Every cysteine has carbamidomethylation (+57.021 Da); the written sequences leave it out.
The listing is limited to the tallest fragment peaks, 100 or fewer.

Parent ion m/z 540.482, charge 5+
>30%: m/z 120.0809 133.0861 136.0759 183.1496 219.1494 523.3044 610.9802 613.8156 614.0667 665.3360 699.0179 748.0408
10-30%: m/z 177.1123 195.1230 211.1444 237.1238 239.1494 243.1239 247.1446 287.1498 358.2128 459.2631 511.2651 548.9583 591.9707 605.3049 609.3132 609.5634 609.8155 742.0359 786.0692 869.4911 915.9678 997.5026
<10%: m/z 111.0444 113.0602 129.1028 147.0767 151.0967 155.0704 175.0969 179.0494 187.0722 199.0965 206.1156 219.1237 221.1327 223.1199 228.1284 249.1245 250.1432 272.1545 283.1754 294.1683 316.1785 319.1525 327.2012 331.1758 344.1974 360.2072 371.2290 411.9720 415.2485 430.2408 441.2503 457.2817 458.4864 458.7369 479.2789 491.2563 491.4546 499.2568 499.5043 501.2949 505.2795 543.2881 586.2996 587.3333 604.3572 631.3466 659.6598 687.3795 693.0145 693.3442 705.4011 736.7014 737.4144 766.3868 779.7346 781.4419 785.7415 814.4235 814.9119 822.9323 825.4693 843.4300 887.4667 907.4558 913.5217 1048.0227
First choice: FVPIFTYGELQRMQEKERNKGQ (very high, 99%)
Mods: none; Chemical formula: C120H188N34O35S; Share of listed intensity explained: 53%; Bond coverage: 11 of 21; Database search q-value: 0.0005; Protein: Promotilin (MLN, P12872); Species: Homo sapiens; Order not fixed by the main ion series: F1-V2, Q11-E15, K16-G21
Fragment ions: 120.0809 immonium F, 136.0759 immonium Y, 147.0767 y1, 183.1496 int PI-CO, 187.0722 y2-NH3, 211.1444 int PI, 219.1494 a2, 247.1446 b2, 249.1245 int FT, 344.1974 b3, 358.2128 int PIF, 430.2408 y7²⁺, 457.2817 b4, 459.2631 int PIFT, 491.2563 y20⁵⁺, 491.4546 y20⁵⁺ M+1, 511.2651 y12³⁺, 543.2881 int EKER, 548.9583 y13³⁺, 591.9707 y14³⁺, 610.9802 y15³⁺, 665.3360 y16³⁺, 699.0179 y17³⁺, 705.4011 b6, 748.0408 y18³⁺, 766.3868 y12²⁺, 785.7415 y19³⁺, 786.0692 y19³⁺ M+1, 814.4235 y13-NH3²⁺, 822.9323 y13²⁺, 915.9678 y15²⁺, 997.5026 y16²⁺, 1048.0227 y17²⁺

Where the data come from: Material from Homo sapiens was analysed. Experimental condition: genotype: wild type. Which protease was used? None; the peptides were measured undigested. Acquisition was done on Orbitrap Exploris 480.